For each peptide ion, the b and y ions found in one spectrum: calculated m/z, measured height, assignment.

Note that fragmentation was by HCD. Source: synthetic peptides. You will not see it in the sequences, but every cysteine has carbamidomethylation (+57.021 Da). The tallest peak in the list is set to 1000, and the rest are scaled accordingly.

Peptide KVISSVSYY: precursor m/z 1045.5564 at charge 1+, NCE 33
<peaks>
mz:182.081 ab:37 = y1+
mz:228.171 ab:178 = b2+
mz:341.255 ab:500 = b3+
mz:345.145 ab:227 = y2+
mz:428.287 ab:381 = b4+
mz:432.177 ab:80 = y3+
mz:515.319 ab:539 = b5+
mz:614.387 ab:1000 = b6+
mz:701.419 ab:563 = b7+
mz:705.309 ab:51 = y6+
mz:864.483 ab:477 = b8+
</peaks>

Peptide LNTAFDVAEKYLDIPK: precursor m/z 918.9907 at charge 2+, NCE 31
<peaks>
mz:147.113 ab:80 = y1+
mz:228.134 ab:195 = b2+
mz:244.166 ab:1000 = y2+
mz:329.182 ab:179 = b3+
mz:357.250 ab:189 = y3+
mz:400.219 ab:77 = b4+
mz:472.277 ab:63 = y4+
mz:547.287 ab:28 = b5+
mz:585.361 ab:44 = y5+
mz:588.337 ab:19 = y10++
mz:645.851 ab:23 = y11++
mz:662.314 ab:56 = b6+
mz:719.385 ab:63 = y12++
mz:740.870 ab:36 = b13++
mz:748.424 ab:73 = y6+
mz:754.903 ab:67 = y13++
mz:761.383 ab:42 = b7+
mz:797.412 ab:10 = b14++
mz:805.427 ab:140 = y14++
mz:832.420 ab:24 = b8+
mz:862.449 ab:86 = y15++
mz:876.519 ab:64 = y7+
mz:961.463 ab:26 = b9+
mz:1005.562 ab:71 = y8+
mz:1076.599 ab:173 = y9+
mz:1089.557 ab:16 = b10+
mz:1175.667 ab:85 = y10+
mz:1252.621 ab:36 = b11+
mz:1290.694 ab:138 = y11+
mz:1365.705 ab:20 = b12+
mz:1437.762 ab:157 = y12+
mz:1480.732 ab:130 = b13+
mz:1508.800 ab:38 = y13+
mz:1593.816 ab:71 = b14+
mz:1609.847 ab:26 = y14+
</peaks>

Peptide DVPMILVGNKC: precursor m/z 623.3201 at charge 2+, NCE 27
<peaks>
mz:179.048 ab:61 = y1+
mz:215.103 ab:60 = b2+
mz:307.143 ab:27 = y2+
mz:312.155 ab:36 = b3+
mz:402.226 ab:3 = y7++
mz:421.186 ab:25 = y3+
mz:443.196 ab:33 = b4+
mz:467.746 ab:2 = y8++
mz:478.208 ab:190 = y4+
mz:516.272 ab:1000 = y9++
mz:556.280 ab:39 = b5+
mz:565.807 ab:3 = y10++
mz:577.276 ab:139 = y5+
mz:669.364 ab:34 = b6+
mz:690.360 ab:171 = y6+
mz:768.432 ab:13 = b7+
mz:803.444 ab:114 = y7+
mz:825.454 ab:3 = b8+
mz:934.485 ab:40 = y8+
mz:1031.538 ab:130 = y9+
</peaks>

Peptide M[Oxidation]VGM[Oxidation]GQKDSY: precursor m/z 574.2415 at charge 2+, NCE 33
<peaks>
mz:182.081 ab:604 = y1+
mz:247.111 ab:532 = b2+
mz:269.113 ab:277 = y2+
mz:304.133 ab:258 = b3+
mz:440.189 ab:61 = b8++
mz:451.168 ab:73 = b4+
mz:512.235 ab:407 = y4+
mz:640.294 ab:67 = y5+
mz:697.315 ab:393 = y6+
mz:844.351 ab:188 = y7+
mz:879.370 ab:122 = b8+
mz:901.372 ab:1000 = y8+
mz:966.402 ab:80 = b9+
mz:1000.440 ab:91 = y9+
</peaks>

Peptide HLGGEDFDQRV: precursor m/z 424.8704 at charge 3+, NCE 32
<peaks>
mz:118.086 ab:891 = y1+
mz:154.589 ab:39 = b3++
mz:251.150 ab:604 = b2+
mz:274.187 ab:77 = y2+
mz:308.172 ab:119 = b3+
mz:365.193 ab:310 = b4+
mz:402.246 ab:1000 = y3+
mz:494.236 ab:287 = b5+
mz:517.273 ab:644 = y4+
mz:609.263 ab:489 = b6+
mz:664.341 ab:119 = y5+
mz:779.368 ab:70 = y6+
</peaks>

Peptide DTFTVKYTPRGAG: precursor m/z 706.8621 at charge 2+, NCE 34
<peaks>
mz:147.076 ab:5 = y2+
mz:204.098 ab:6 = y3+
mz:217.082 ab:254 = b2+
mz:360.199 ab:13 = y4+
mz:364.150 ab:139 = b3+
mz:425.233 ab:161 = y8++
mz:457.252 ab:253 = y5+
mz:465.198 ab:243 = b4+
mz:474.767 ab:45 = y9++
mz:525.291 ab:93 = y10++
mz:558.299 ab:321 = y6+
mz:564.266 ab:16 = b5+
mz:598.825 ab:120 = y11++
mz:605.317 ab:18 = b10++
mz:649.349 ab:89 = y12++
mz:669.346 ab:5 = b12++
mz:721.363 ab:941 = y7+
mz:849.458 ab:1000 = y8+
mz:855.425 ab:35 = b7+
mz:948.526 ab:383 = y9+
mz:956.472 ab:21 = b8+
mz:1049.574 ab:267 = y10+
mz:1196.642 ab:63 = y11+
</peaks>

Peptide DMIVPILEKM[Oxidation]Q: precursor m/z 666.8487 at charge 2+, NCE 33
<peaks>
mz:147.076 ab:78 = y1+
mz:247.075 ab:1000 = b2+
mz:294.112 ab:77 = y2+
mz:332.670 ab:2 = y5++
mz:360.159 ab:801 = b3+
mz:422.207 ab:161 = y3+
mz:437.739 ab:202 = y7++
mz:459.227 ab:58 = b4+
mz:487.273 ab:40 = y8++
mz:551.249 ab:89 = y4+
mz:556.280 ab:6 = b5+
mz:664.333 ab:124 = y5+
mz:669.364 ab:2 = b6+
mz:777.417 ab:31 = y6+
mz:874.470 ab:459 = y7+
mz:973.539 ab:46 = y8+
mz:1086.623 ab:6 = y9+
mz:1186.621 ab:2 = b10+
</peaks>

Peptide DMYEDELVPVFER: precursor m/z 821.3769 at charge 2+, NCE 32
<peaks>
mz:175.119 ab:105 = y1+
mz:247.075 ab:197 = b2+
mz:304.162 ab:27 = y2+
mz:410.138 ab:81 = b3+
mz:451.230 ab:51 = y3+
mz:539.181 ab:37 = b4+
mz:550.298 ab:20 = y4+
mz:647.351 ab:1000 = y5+
mz:654.208 ab:35 = b5+
mz:746.420 ab:301 = y6+
mz:783.250 ab:51 = b6+
mz:859.504 ab:219 = y7+
mz:896.334 ab:22 = b7+
mz:988.546 ab:148 = y8+
mz:995.403 ab:7 = b8+
mz:1103.573 ab:262 = y9+
mz:1232.616 ab:176 = y10+
mz:1395.679 ab:63 = y11+
</peaks>

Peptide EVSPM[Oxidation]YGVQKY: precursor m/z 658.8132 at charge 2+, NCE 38
<peaks>
mz:182.081 ab:234 = y1+
mz:229.118 ab:542 = b2+
mz:310.176 ab:1000 = y2+
mz:316.150 ab:75 = b3+
mz:438.235 ab:241 = y3+
mz:501.242 ab:373 = y8++
mz:537.303 ab:45 = y4+
mz:594.325 ab:450 = y5+
mz:757.388 ab:593 = y6+
mz:904.423 ab:214 = y7+
mz:1001.476 ab:307 = y8+
mz:1088.508 ab:134 = y9+
</peaks>

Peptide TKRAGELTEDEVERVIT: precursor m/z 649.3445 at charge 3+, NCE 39
<peaks>
mz:120.066 ab:274 = y1+
mz:230.150 ab:56 = b2+
mz:233.150 ab:80 = y2+
mz:257.658 ab:21 = b5++
mz:322.180 ab:179 = b6++
mz:378.722 ab:172 = b7++
mz:386.251 ab:135 = b3+
mz:429.246 ab:109 = b8++
mz:457.288 ab:46 = b4+
mz:488.319 ab:257 = y4+
mz:493.767 ab:67 = b9++
mz:514.310 ab:68 = b5+
mz:551.280 ab:144 = b10++
mz:615.802 ab:50 = b11++
mz:617.362 ab:482 = y5+
mz:643.352 ab:1000 = b6+
mz:716.430 ab:472 = y6+
mz:729.857 ab:19 = b13++
mz:756.436 ab:277 = b7+
mz:807.908 ab:401 = b14++
mz:845.473 ab:338 = y7+
mz:857.484 ab:106 = b8+
mz:960.500 ab:387 = y8+
mz:986.527 ab:72 = b9+
mz:1089.542 ab:175 = y9+
mz:1101.553 ab:170 = b10+
mz:1190.590 ab:60 = y10+
mz:1230.596 ab:62 = b11+
mz:1458.707 ab:25 = b13+
</peaks>

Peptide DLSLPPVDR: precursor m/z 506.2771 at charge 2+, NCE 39
<peaks>
mz:175.119 ab:360 = y1+
mz:229.118 ab:364 = b2+
mz:243.637 ab:51 = y4++
mz:290.146 ab:33 = y2+
mz:292.164 ab:218 = y5++
mz:316.150 ab:161 = b3+
mz:389.214 ab:26 = y3+
mz:486.267 ab:315 = y4+
mz:583.320 ab:1000 = y5+
mz:696.404 ab:103 = y6+
mz:783.436 ab:323 = y7+
</peaks>

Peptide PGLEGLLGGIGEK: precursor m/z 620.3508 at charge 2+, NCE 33
<peaks>
mz:147.113 ab:201 = y1+
mz:155.081 ab:927 = b2+
mz:268.166 ab:550 = b3+
mz:276.155 ab:51 = y2+
mz:333.177 ab:326 = y3+
mz:337.198 ab:15 = y7++
mz:397.208 ab:503 = b4+
mz:446.261 ab:76 = y4+
mz:454.230 ab:101 = b5+
mz:503.282 ab:157 = y5+
mz:560.304 ab:678 = y6+
mz:567.314 ab:206 = b6+
mz:673.388 ab:561 = y7+
mz:680.398 ab:105 = b7+
mz:737.419 ab:23 = b8+
mz:786.472 ab:159 = y8+
mz:794.441 ab:57 = b9+
mz:843.493 ab:1000 = y9+
mz:907.525 ab:49 = b10+
mz:964.546 ab:31 = b11+
mz:972.536 ab:553 = y10+
mz:1085.620 ab:215 = y11+
mz:1093.589 ab:45 = b12+
mz:1142.642 ab:548 = y12+
</peaks>

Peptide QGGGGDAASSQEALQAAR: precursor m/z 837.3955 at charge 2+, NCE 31
<peaks>
mz:175.119 ab:172 = y1+
mz:186.087 ab:80 = b2+
mz:243.109 ab:45 = b3+
mz:246.156 ab:129 = y2+
mz:300.130 ab:38 = b4+
mz:317.193 ab:254 = y3+
mz:357.152 ab:70 = b5+
mz:445.252 ab:294 = y4+
mz:472.179 ab:44 = b6+
mz:543.216 ab:49 = b7+
mz:558.336 ab:207 = y5+
mz:614.253 ab:70 = b8+
mz:629.373 ab:283 = y6+
mz:701.285 ab:14 = b9+
mz:758.416 ab:260 = y7+
mz:773.366 ab:37 = y17++
mz:886.474 ab:233 = y8+
mz:973.506 ab:512 = y9+
mz:1060.538 ab:1000 = y10+
mz:1131.575 ab:575 = y11+
mz:1202.612 ab:362 = y12+
mz:1317.639 ab:79 = y13+
mz:1374.661 ab:60 = y14+
mz:1431.682 ab:72 = y15+
mz:1488.704 ab:85 = y16+
mz:1545.725 ab:42 = y17+
</peaks>